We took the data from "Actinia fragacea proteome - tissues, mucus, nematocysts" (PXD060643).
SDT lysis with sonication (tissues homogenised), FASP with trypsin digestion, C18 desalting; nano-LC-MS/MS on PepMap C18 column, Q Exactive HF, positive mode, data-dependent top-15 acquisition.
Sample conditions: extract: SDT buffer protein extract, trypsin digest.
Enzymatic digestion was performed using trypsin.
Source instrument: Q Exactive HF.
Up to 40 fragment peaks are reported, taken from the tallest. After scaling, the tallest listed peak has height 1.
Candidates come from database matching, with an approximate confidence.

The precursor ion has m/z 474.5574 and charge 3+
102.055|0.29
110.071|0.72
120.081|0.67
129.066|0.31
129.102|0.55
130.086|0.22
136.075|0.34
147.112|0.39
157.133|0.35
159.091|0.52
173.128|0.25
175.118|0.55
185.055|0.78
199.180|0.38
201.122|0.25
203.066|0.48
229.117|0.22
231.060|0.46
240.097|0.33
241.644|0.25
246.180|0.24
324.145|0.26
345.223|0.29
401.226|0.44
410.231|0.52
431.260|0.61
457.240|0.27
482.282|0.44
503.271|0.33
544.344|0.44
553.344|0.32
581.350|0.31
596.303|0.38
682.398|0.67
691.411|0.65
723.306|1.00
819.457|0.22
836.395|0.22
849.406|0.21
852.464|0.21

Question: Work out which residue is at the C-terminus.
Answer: The residue is arginine (R).

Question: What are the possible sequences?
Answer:
1. DDGEWHTVHVAR (prob. 99%)

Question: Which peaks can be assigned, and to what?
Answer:
imm. H: 110.071
y6: 682.398
y1: 175.118
imm. W: 159.091
y7++: 410.231
a2: 203.066
b2: 231.060
y4: 482.282
y7-H2O++: 401.226
y10++: 596.303
y8++: 503.271
y5: 581.350
y3: 345.223
imm. E: 102.055
int(WH): 324.145
int(TV): 201.122
y4++: 241.644
int(TV-CO): 173.128
y7: 819.457

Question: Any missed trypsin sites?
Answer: There are none.

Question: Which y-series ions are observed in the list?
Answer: y1, y3, y4, y5, y6, y7, y8 and y10.

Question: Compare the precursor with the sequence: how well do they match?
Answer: Using the theoretical m/z of 474.5567, one obtains an error of +1.4 ppm.

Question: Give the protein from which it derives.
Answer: Protocadherin-like protein (LOC116305383, A0A6P8IZC5, Actinia tenebrosa), residues 3688 to 3699.